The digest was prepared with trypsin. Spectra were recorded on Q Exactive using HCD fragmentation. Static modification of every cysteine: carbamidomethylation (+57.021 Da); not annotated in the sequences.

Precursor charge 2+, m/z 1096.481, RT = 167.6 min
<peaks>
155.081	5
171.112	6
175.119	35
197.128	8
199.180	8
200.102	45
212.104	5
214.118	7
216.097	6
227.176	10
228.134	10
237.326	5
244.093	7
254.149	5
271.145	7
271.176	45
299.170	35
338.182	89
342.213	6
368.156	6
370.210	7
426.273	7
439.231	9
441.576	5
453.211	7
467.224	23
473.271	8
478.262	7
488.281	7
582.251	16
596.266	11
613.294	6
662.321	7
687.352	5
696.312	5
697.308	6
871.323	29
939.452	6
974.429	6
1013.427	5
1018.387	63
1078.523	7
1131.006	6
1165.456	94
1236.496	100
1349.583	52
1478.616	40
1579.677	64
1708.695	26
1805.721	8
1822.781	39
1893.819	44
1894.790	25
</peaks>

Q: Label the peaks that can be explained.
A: {"175.12": "y1 +R", "338.18": "y2 +Y", "453.21": "y3 +D", "582.25": "y4 +E", "871.32": "y6 +CE", "1018.39": "y7 +F", "1165.46": "y8 +F", "1236.50": "y9 +A", "1349.58": "y10 +L", "1478.62": "y11 +E", "1579.68": "y12 +T", "1708.70": "y13 +E", "1822.78": "y14 +N", "1893.82": "y15 +A", "200.10": "b3 +AAG", "299.17": "b4 +V", "370.21": "b5 +A", "613.29": "b7 +NE", "1805.72": "y14-NH3", "467.22": "b6-NH3", "596.27": "b7-NH3", "697.31": "b8-NH3", "939.45": "b10-NH3", "271.18": "a4", "342.21": "a5", "171.11": "internal VA", "216.10": "internal NE-CO", "228.13": "internal AGV", "244.09": "internal NE"}

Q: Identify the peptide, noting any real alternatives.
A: {"AAGVANETELAFFCEEDYR": "99%"}

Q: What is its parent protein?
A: Chromosome 2 open reading frame 76 (C7H2orf76, A0A674HHQ8), residues 196 to 214.

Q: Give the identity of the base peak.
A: The signal at m/z 1236.496 corresponds to y9, namely the last 9 residues (AFFCEEDYR), charge 1+.